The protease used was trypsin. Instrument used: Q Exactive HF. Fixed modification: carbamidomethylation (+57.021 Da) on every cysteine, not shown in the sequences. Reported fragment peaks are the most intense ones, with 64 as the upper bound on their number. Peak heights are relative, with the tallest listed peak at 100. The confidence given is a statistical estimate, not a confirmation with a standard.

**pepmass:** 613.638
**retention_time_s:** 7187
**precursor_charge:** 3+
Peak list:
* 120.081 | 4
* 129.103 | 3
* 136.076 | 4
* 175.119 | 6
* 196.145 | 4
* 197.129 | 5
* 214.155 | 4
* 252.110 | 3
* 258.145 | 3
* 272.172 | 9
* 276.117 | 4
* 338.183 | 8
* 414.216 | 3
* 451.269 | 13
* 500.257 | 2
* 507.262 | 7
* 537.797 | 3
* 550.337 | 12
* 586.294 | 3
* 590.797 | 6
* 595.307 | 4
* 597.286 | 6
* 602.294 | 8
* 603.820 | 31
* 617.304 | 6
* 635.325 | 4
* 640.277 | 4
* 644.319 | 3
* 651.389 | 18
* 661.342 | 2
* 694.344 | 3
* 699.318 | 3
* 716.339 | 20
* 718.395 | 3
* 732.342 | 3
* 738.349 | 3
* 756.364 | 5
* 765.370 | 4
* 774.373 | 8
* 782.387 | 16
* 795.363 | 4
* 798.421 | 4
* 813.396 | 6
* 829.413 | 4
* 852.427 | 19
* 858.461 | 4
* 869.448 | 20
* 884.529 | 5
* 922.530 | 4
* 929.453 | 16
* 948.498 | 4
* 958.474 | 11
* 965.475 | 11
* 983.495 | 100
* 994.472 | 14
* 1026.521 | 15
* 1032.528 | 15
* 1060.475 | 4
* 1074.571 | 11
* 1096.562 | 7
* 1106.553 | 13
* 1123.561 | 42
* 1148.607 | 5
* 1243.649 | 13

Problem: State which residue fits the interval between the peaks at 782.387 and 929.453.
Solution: For a gap of 147.066, the match is phenylalanine (F), with residue mass 147.068.

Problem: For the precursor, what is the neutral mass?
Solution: First m/z − 1.00728, then × 3: 1837.892 Da.

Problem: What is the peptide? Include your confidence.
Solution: STYIHNPPFFQTMQK
Certainty: very strong, 99%

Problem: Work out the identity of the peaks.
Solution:
120.081 → immonium F
129.103 → y1-H2O
136.076 → immonium Y
258.145 → y2-NH3
414.216 → internal YIH
507.262 → y4
602.294 → b5
617.304 → y5-H2O
635.325 → y5
699.318 → b6-NH3
716.339 → b6
765.370 → y6-NH3
782.387 → y6
795.363 → b7-H2O
813.396 → b7
929.453 → y7
1026.521 → y8
1106.553 → y9-NH3
1123.561 → y9

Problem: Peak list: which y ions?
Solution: y4, y5, y6, y7, y8 and y9.